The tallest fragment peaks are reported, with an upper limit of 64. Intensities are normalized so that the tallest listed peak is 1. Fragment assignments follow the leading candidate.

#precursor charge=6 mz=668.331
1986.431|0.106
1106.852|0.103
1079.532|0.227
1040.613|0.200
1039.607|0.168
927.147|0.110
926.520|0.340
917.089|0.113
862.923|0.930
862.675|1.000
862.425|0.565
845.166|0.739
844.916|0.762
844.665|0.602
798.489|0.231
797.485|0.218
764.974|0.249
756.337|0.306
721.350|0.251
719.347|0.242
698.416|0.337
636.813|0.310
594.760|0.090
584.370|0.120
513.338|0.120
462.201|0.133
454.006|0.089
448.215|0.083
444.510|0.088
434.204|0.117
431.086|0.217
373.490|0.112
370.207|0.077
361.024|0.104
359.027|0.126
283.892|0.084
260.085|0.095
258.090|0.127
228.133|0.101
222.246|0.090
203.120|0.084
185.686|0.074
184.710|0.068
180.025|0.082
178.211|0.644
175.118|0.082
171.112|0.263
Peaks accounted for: 926.520 is y9, 698.416 is y7, 171.112 is b2, 797.485 is y8, 1040.613 is y10 13C, 1039.607 is y10, 462.201 is b5, 513.338 is y5, 584.370 is y6, 434.204 is a5, 228.133 is b3
Ranked matches:
* VAGSM[+15.9949]VASGDMAHATHPNYPERHEPGHLIEVNAGPVLK [0.85]
* VAGSMVASGDM[+15.9949]AHATHPNYPERHEPGHLIEVNAGPVLK [0.05]
The doubt is over which residue is modified.
Mods: oxidation on M5 | Molecular formula: C173H270N52O54S2 | Theoretical neutral mass: 4003.9421 Da | Cleavages seen: 9 of 37 | Species: Mycolicibacterium smegmatis | Neutral mass: 4003.942 Da | Residues whose order the peaks leave open: V1-A2, S4-M5, V6-L28, G34-K38

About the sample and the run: Species sampled: Mycolicibacterium smegmatis. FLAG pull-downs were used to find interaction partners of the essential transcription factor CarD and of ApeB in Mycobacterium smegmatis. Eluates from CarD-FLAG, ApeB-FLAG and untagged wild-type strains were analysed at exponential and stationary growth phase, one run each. Conditions of this sample: material: cells; genotype: ApeB-FLAG; treatment: anhydrotetracycline induction; dose: 10 ng/mL anhydrotetracycline; time: exponential phase (6 h); medium: Middlebrook 7H9 with 0.2% glycerol and 0.05% Tween 80; extract: anti-FLAG immunoprecipitation eluate. The sample was digested using trypsin. MS/MS on Orbitrap Fusion Lumos, fragmentation by HCD.